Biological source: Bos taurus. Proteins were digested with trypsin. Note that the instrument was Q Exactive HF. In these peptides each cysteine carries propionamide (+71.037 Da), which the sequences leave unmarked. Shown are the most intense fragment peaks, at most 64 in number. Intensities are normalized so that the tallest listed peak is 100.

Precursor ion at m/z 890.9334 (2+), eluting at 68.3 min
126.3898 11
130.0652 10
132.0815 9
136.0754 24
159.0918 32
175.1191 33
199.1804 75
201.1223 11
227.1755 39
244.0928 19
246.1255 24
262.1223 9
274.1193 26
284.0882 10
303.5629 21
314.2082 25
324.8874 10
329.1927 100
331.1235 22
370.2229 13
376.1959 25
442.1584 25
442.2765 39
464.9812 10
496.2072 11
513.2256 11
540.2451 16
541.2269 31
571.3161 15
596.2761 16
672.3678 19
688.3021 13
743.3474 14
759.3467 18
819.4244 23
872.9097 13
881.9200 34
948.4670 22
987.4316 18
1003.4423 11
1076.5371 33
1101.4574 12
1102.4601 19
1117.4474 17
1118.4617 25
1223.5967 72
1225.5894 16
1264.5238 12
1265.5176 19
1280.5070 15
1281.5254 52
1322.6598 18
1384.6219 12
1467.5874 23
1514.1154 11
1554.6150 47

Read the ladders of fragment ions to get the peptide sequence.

Precursor m/z 890.9334, charge 2+, neutral mass 1779.852 Da.

y ions, from the C-terminus, starting at water plus a proton (19.018):
y1 175.1191: +156.1013 = R
y3 329.1927: +154.0736 = tentatively G + P, order unknown
y4 442.2765: +113.0838 = L/I
y5 571.3161: +129.0396 = E
y6 672.3678: +101.0517 = T
y7 819.4244: +147.0566 = F
y8 948.4670: +129.0426 = E
y9 1076.5371: +128.0701 = Q
y10 1223.5967: +147.0596 = F
y11 1322.6598: +99.0631 = V
Intact peptide (MH+) less the final y ion: 458.20 = residues left unassigned

The steps fix [458.20]VFQEFTEL[154.0736]R, where a mass stands for residues that they leave open. Any L could be I.

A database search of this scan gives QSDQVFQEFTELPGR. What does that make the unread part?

QSDQ accounts for the 458.20 gap (calc. 458.176).
PG accounts for the 154.0736 gap (calc. 154.074).
Calculated mass 1779.843 Da; observed 1779.852 Da.

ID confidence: 99%
Peak assignments: y1 at 175.1191 | y3 at 329.1927 | y4 at 442.2765 | y5 at 571.3161 | y6 at 672.3678 | y7 at 819.4244 | y8 at 948.4670 | y9 at 1076.5371 | y10 at 1223.5967 | y11 at 1322.6598 | b3 at 331.1235 | b4-NH3 at 442.1584 | b5-H2O at 540.2451 | b5-NH3 at 541.2269 | b6-NH3 at 688.3021 | precursor-H2O²⁺ at 881.9200